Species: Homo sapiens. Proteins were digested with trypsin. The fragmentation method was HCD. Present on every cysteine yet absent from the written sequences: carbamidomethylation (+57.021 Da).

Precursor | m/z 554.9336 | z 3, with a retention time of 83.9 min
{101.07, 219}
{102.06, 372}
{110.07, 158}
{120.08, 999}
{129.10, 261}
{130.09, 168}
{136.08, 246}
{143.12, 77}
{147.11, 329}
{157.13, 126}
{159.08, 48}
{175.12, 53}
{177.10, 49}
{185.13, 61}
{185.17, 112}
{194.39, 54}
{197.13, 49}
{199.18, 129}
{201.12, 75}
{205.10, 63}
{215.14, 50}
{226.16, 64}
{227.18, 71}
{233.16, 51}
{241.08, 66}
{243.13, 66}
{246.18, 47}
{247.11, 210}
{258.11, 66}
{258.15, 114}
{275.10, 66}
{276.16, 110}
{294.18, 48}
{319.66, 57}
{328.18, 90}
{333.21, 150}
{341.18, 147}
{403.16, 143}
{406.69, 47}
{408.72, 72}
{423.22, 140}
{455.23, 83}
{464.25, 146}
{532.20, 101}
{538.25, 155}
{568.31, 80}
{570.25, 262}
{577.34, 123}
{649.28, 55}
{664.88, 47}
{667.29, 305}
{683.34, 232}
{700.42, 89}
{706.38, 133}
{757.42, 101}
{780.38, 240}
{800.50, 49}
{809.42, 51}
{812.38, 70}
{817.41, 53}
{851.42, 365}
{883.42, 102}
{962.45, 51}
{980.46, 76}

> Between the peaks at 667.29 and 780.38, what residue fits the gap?
With a residue mass of 113.08, leucine or isoleucine (L/I) matches the gap of 113.09.

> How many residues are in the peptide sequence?
14 amino acid residues.

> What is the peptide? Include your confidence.
DPKNN(+0.98)LEALEDFEK
Confidence in the match: fairly confident, 85%
Next best: DPKN(+0.98)NLEALEDFEK (doubtful, 10%)
The fragments leave the site open.

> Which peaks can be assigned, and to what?
102.06 (imm. E), 120.08 (imm. F), 129.10 (y1-H2O), 130.09 (y1-NH3), 147.11 (y1), 157.13 (AL-CO internal), 185.13 (AL internal), 215.14 (LE-CO internal), 226.16 (PK internal), 243.13 (LE internal), 258.15 (y2-H2O), 276.16 (y2), 341.18 (b3), 406.69 (b7^2), 423.22 (y3), 455.23 (b4), 538.25 (y4), 568.31 (PKNN(+0.98)L internal), 570.25 (b5), 649.28 (y5-H2O), 667.29 (y5), 683.34 (b6), 780.38 (y6), 812.38 (b7), 851.42 (y7), 883.42 (b8), 962.45 (y8-H2O), 980.46 (y8)

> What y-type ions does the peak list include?
y1, y2, y3, y4, y5, y6, y7 and y8.

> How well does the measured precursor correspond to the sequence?
Error in ppm: +0.3 (calculated m/z 554.9334).

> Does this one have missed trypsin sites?
1, C-terminal to K3.

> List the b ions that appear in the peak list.
b3, b4, b5, b6, b7 and b8.